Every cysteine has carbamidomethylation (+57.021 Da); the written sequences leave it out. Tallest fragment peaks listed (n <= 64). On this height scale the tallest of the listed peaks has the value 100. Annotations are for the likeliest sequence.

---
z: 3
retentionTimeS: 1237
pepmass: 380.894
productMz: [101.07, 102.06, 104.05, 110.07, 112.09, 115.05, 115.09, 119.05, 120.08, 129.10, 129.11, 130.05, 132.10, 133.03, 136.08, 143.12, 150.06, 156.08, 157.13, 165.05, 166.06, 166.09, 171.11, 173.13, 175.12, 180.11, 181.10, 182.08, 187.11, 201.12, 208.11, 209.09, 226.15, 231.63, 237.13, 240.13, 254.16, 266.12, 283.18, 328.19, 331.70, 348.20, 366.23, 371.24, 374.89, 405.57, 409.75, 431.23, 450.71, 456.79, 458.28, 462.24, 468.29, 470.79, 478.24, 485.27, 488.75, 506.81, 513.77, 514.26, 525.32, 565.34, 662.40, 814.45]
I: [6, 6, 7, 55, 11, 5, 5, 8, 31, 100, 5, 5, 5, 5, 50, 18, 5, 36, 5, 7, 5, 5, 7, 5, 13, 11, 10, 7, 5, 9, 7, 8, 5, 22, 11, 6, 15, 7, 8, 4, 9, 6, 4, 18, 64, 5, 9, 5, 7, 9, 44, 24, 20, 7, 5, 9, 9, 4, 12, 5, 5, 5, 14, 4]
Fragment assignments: [(175.12, "y1 +R"), (371.24, "y3 +PV"), (468.29, "y4 +P"), (283.18, "y5++ +P"), (662.40, "y6 +P"), (409.75, "y7++ +R"), (458.28, "y8++ +P"), (506.81, "y9++ +P"), (208.11, "b2-H2O"), (209.09, "b2-NH3"), (462.24, "b4-NH3"), (231.63, "b4-NH3++"), (328.19, "b6-H2O++"), (101.07, "a1"), (374.89, "parent-H2O+++"), (112.09, "immonium R-NH3"), (129.11, "immonium R")]
Candidate peptides:
1. QPPRPPPPVR | almost certain, 99%
Mods: none
Share of listed intensity explained: 33%
Source protein: Vesicular glutamate transporter 1 (SLC17A7, Q9P2U7)
Protein's organism: Homo sapiens
Specificity: one end was not made by the enzyme
Order not shown by the fragments: P8-V9

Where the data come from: Organism(s): Homo sapiens. Conditions of this sample: material: prefrontal cortex, sarkosyl-insoluble filament extract; clinical group: FTLD-TDP type C; extract: sarkosyl-insoluble, chymotrypsin digest; fraction: 2. The digesting enzyme was chymotrypsin. Mass spectrometer: Q Exactive Plus. Fragmentation method: HCD.